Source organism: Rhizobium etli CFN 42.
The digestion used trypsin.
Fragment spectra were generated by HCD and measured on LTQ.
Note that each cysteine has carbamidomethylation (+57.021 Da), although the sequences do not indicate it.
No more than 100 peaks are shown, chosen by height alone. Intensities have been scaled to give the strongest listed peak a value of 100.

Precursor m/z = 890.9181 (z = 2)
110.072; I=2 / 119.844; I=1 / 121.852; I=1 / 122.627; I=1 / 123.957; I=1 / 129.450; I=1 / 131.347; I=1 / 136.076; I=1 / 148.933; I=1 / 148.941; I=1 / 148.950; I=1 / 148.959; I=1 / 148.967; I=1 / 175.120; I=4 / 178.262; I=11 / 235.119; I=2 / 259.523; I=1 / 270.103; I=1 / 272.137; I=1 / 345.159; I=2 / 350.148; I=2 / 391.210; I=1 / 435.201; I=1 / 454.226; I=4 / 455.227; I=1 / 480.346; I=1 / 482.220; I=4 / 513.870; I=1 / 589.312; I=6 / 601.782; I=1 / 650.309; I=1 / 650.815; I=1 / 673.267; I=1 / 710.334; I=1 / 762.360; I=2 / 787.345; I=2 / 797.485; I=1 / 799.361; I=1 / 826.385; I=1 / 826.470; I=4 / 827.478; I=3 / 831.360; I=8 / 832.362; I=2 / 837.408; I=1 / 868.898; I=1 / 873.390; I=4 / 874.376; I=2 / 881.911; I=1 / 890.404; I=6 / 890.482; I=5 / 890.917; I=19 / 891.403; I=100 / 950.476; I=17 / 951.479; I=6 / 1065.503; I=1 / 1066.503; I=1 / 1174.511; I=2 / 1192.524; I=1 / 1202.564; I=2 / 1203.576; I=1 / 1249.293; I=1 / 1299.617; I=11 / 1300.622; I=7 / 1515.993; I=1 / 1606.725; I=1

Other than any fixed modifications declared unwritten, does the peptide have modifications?
No modifications to list.

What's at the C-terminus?
Arginine, symbol R.

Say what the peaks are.
y1 +R 175.120, y5 589.312, y8 +PYT 950.476, y9 +D 1065.503, y10 +H 1202.564, y10^2 601.782, y11 +P 1299.617, y11^2 650.309, b3 +LAC 345.159, b4 +H 482.220, b7 +PHD 831.360, b10 +PYT 1192.524, b14 1606.725, y12-NH3^2 710.334, b10-H2O 1174.511, a4 454.226, precursor-H2O^2 881.911, precursor^2 890.917, int HP 235.119, int PHD 350.148, immonium H 110.072, immonium Y 136.076, a4 M+1 455.227, y11^2 M+1 650.815, b7 M+1 832.362, y8 M+1 951.479, y9 M+1 1066.503, y10 M+1 1203.576, y11 M+1 1300.622

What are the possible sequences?
LACHPHDPYTPPGYR
Est. probability: 99%